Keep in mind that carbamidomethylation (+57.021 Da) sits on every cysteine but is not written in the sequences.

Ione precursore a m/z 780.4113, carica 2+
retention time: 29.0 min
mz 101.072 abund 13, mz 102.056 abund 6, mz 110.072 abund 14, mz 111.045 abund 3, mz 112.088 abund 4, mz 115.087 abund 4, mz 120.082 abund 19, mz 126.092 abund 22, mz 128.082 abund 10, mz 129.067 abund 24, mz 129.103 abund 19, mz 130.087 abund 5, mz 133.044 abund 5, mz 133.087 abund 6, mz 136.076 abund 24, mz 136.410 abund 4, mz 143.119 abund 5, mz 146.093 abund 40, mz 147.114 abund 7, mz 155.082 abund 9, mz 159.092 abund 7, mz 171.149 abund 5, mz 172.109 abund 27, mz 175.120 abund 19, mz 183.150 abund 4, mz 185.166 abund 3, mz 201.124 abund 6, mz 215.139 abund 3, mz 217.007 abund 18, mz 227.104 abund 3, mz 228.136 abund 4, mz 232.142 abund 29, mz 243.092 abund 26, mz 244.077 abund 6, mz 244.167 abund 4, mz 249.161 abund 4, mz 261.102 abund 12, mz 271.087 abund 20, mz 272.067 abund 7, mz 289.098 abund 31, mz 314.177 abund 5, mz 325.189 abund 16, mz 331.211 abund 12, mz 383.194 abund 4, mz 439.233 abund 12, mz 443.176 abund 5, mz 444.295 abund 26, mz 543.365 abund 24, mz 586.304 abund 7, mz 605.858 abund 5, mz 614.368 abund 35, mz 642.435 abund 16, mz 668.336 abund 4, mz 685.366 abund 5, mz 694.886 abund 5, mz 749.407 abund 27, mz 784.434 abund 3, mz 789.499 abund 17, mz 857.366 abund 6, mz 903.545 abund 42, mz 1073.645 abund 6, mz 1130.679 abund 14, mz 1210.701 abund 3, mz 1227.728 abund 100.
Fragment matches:
175.120: y1
232.142: y2
331.211: y3
444.295: y4
543.365: y5
642.435: y6
789.499: y7
903.545: y8
289.098: b2
443.176: b4
271.087: b2-H2O
101.072: a1
261.102: a2
112.088: Imm-R-NH3
120.082: Imm-F
133.044: Imm-C(cam)
Proposed sequence: QCPGK(+86.00)NFVVLVGR (probable, 90%)
Formula: C68H110N20O20S
Calculated mass: 1558.7926 Da
Matched intensity: 33%
Bonds covered: 10 of 12
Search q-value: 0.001
Neutral mass: 1558.808 Da
Residues the ladder does not order: Q1-C2, P3-G4

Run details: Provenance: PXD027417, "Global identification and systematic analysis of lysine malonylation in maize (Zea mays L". Material from Zea mays was analysed. Experimental condition: strain: Qingnong-11; material: young leaves; time: four-leaf stage; setting: greenhouse, 25 °C; extract: anti-malonyllysine antibody enrichment of tryptic peptides. Peptides were produced with trypsin as the protease. How were the spectra acquired? On Q Exactive Plus, using HCD.